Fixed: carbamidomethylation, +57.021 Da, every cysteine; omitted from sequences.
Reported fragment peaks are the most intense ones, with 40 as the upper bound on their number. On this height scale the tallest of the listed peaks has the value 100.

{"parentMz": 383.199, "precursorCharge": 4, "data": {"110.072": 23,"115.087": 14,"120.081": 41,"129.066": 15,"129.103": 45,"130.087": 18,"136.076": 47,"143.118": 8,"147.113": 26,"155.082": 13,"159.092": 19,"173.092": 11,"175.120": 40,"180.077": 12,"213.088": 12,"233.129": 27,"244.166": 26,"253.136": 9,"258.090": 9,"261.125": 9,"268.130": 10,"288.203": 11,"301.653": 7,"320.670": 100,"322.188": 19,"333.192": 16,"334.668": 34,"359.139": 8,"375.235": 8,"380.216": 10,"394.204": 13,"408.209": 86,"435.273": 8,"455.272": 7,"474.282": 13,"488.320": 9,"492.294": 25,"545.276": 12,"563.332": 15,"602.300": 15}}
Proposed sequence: RGGHPYFIPCTPK
Est. probability: 0.99
Other possibilities: n/a
Modified residues: only the fixed ones; Theoretical neutral mass: 1528.7609 Da; Bond coverage: 6 of 12; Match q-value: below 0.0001; Protein match: C-1-tetrahydrofolate synthase, cytoplasmic (NCU03877, V5IKQ3); Residues: 326-338; Organism: Neurospora crassa
Fragment ions:
* 110.072 = imm(H)
* 120.081 = imm(F)
* 129.103 = y1-H2O
* 130.087 = y1-NH3
* 136.076 = imm(Y)
* 147.113 = y1
* 244.166 = y2
* 253.136 = b5++
* 301.653 = y5++
* 334.668 = b6++
* 359.139 = int. PCT
* 380.216 = a4
* 408.209 = b4
* 602.300 = y5

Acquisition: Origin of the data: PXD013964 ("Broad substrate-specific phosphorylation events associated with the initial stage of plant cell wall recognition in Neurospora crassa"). The sample was prepared from Neurospora crassa. Recorded for this sample: strain: FGSC 2489; genotype: wild type; medium: Vogel's salts, pre-grown on 2% sucrose; treatment: D-xylose; dose: 2 mM; time: 2 minute. Digestion was done with trypsin. Instrument: Q Exactive.